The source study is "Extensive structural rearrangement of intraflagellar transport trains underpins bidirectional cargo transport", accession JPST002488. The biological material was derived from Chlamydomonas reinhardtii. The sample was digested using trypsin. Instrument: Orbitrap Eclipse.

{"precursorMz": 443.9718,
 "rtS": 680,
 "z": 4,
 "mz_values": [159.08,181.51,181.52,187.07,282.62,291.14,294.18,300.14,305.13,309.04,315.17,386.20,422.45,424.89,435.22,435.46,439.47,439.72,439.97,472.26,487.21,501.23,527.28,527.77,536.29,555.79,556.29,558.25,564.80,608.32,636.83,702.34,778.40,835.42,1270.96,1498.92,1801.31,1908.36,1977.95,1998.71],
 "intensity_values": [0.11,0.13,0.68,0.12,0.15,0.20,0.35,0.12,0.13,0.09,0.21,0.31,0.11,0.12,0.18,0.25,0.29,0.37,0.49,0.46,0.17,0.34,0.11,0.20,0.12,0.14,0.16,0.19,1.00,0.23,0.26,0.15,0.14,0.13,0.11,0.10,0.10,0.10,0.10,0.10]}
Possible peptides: {"KADADGSGQLNRHEFK": "99%"}
Formula: C74H117N25O26 | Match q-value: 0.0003 | Neutral mass: 1771.858 Da | Residues the ladder does not order: K1-D3, L10-E14, F15-K16
Assigned peaks:
| m/z | ion |
|---|---|
| 294.18 | y2 |
| 472.26 | y7++ |
| 536.29 | y8++ |
| 564.80 | y9++ |
| 608.32 | y10++ |
| 636.83 | y11++ |
| 424.89 | y11+++ |
| 315.17 | b3 |
| 386.20 | b4 |
| 501.23 | b5 |
| 558.25 | b6 |
| 527.28 | y8-H2O++ |
| 527.77 | y8-NH3++ |
| 555.79 | y9-H2O++ |
| 556.29 | y9-NH3++ |
| 439.47 | precursor-H2O++++ |
| 439.72 | precursor-NH3++++ |
| 159.08 | int AD-CO |
| 187.07 | int AD |
| 439.97 | precursor-NH3++++ isotope |